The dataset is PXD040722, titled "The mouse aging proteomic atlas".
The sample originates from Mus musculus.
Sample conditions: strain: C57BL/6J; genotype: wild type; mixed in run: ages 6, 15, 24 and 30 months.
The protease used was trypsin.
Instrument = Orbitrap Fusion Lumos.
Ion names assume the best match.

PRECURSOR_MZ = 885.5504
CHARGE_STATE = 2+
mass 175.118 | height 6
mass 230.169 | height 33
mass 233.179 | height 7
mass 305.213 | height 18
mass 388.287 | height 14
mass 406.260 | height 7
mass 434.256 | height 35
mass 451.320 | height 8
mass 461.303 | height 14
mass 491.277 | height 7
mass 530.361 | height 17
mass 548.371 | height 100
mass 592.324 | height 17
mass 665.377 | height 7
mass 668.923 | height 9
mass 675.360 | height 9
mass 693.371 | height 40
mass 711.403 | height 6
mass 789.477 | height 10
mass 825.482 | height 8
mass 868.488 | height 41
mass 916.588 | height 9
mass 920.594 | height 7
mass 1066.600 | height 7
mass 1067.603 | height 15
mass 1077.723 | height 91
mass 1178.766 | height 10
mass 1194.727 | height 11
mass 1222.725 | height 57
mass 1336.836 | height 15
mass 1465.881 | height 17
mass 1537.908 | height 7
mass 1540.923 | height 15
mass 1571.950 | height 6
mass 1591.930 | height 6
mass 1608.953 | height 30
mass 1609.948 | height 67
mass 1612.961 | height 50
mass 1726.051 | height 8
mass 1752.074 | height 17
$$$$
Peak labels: 305.213 whole tag, 406.260 a1+, 434.256 b1+, 451.320 y1+, 491.277 b2+, 530.361 y2-H2O+, 548.371 y2+, 592.324 b3+, 665.377 a4+, 668.923 y7++, 675.360 b4-H2O+, 693.371 b4+, 1077.723 y4+, 1178.766 y5+, 1194.727 a6+, 1222.725 b6+, 1336.836 y7+
First choice: [TMTpro]-EGTTPK[TMTpro]PK[TMTpro] (confidence 0.99)
Elemental formula: C61[13C]21H139N13[15N]6O22
Calculated monoisotopic mass: 1769.0869 Da
Mass error: -0.4 ppm
Backbone bonds with an ion: 6 of 7
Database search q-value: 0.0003
Species: Mus musculus
Measured neutral mass: 1769.086 Da
Order not fixed by the main ion series: P5-K6